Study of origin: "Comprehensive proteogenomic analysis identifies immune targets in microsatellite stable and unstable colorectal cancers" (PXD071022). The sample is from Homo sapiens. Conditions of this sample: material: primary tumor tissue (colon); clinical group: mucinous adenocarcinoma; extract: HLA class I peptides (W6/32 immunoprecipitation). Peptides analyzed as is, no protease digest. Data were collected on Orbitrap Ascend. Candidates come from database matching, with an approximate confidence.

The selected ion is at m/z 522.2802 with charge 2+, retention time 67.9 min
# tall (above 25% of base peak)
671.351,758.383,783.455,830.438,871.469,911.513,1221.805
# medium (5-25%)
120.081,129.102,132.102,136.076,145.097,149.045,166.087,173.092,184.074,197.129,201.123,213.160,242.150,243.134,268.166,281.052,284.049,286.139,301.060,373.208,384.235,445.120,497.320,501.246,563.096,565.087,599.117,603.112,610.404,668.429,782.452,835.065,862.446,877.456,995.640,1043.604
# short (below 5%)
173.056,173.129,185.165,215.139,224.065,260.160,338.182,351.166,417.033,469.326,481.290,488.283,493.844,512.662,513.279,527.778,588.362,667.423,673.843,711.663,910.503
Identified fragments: 136.076 imm. Y, 145.097 a2, 173.092 b2, 268.166 b3-H2O, 338.182 y2, 373.208 b4, 501.246 y3, 513.279 p-H2O++, 671.351 y5, 758.383 y6, 871.469 y7
ID: ATLSGIYRY
Assignment confidence: 99%
Modifications: none
Chemical formula: C48H74N12O14
Calculated monoisotopic mass: 1042.5447 Da
Precursor mass error: +1.1 ppm
Explained intensity: 30%
Backbone bonds with an ion: 5 of 8
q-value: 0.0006
Measured neutral mass: 1042.546 Da
Probably co-isolated: RQVLLGDQI, 2+, precursor 521.31. Ions: 132.102 y1, 260.160 y2, 384.235 b3, 497.320 b4, 610.404 b5, 667.423 b6, 782.452 b7